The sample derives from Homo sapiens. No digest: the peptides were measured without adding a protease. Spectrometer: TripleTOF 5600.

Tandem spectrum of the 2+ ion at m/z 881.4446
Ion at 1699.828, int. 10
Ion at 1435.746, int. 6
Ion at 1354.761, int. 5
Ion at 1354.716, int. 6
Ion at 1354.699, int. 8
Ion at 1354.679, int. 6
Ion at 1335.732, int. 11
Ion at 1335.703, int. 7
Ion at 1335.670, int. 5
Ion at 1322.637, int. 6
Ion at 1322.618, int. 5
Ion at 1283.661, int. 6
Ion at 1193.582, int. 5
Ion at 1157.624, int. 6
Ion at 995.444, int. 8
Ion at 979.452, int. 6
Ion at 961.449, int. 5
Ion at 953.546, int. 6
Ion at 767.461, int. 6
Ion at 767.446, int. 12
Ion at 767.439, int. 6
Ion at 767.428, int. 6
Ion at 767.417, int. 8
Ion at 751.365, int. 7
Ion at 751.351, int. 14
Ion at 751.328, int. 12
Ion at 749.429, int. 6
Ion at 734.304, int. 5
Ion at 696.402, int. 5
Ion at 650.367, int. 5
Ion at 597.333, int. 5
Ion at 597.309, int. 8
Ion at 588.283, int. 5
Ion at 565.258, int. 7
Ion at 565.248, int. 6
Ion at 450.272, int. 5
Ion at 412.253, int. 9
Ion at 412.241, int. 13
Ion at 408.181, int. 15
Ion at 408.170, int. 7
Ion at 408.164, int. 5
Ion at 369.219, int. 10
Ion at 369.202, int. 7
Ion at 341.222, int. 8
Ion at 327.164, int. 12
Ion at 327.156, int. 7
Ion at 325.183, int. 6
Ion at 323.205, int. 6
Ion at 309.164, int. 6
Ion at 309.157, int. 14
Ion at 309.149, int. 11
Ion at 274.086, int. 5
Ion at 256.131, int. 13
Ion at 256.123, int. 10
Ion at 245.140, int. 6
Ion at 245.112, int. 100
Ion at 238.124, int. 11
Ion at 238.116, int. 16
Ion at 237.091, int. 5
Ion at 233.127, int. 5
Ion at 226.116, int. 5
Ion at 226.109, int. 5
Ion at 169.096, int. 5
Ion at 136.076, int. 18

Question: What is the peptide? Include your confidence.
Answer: APGTIVEVWKDSAYPE (0.99)

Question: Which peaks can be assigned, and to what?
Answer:
| m/z | ion |
|---|---|
| 136.076 | imm Y |
| 169.096 | b(2) |
| 226.116 | b(3) |
| 238.116 | internal PGT-18 |
| 245.112 | y(2) |
| 256.131 | internal PGT |
| 309.157 | b(4)-18 |
| 327.164 | b(4) |
| 408.181 | y(3) |
| 749.429 | b(8)-18 |
| 767.428 | b(8) |
| 995.444 | y(8) |
| 1283.661 | b(12) |
| 1322.618 | y(11) |
| 1354.699 | b(13) |